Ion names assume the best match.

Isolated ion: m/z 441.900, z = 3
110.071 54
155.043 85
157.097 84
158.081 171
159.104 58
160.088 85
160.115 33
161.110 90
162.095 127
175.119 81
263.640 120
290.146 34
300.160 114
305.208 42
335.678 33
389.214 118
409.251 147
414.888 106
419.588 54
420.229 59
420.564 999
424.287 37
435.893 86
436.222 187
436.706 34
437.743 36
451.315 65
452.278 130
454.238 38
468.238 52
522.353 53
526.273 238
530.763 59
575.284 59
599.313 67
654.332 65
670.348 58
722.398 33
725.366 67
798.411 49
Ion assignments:
* 175.119 = y1
* 290.146 = y2
* 389.214 = y3
* 526.273 = y4
* 263.640 = y4++
* 654.332 = y5
* 725.366 = y6
* 436.706 = y7++
* 452.278 = b1
* 599.313 = b2
* 670.348 = b3
* 798.411 = b4
* 468.238 = b5++
* 575.284 = b7++
* 424.287 = a1
* 420.564 = parent-CH4SO+++
* 435.893 = parent-H2O+++
* 436.222 = parent-NH3+++
* 110.071 = imm H
Candidate: (+304.21)-FM(+15.99)AQHVDR, secure
Matched intensity: 62%; Cleavages seen: 7 of 7; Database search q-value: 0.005; Protein: Ubiquitin extension protein 3 (UBI3, B7FY02); Position in protein: 129-136; Protein's organism: Phaeodactylum tricornutum; Neutral mass: 1322.678 Da; Cleavage: one end was not made by the enzyme

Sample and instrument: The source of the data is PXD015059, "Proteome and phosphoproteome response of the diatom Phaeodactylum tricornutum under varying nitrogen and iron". Biological source: Phaeodactylum tricornutum. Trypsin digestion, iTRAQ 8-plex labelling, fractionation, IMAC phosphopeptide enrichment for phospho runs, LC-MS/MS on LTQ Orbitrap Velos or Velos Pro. Recorded for this sample: material: cells. Digested with trypsin. Recorded on LTQ Orbitrap Velos.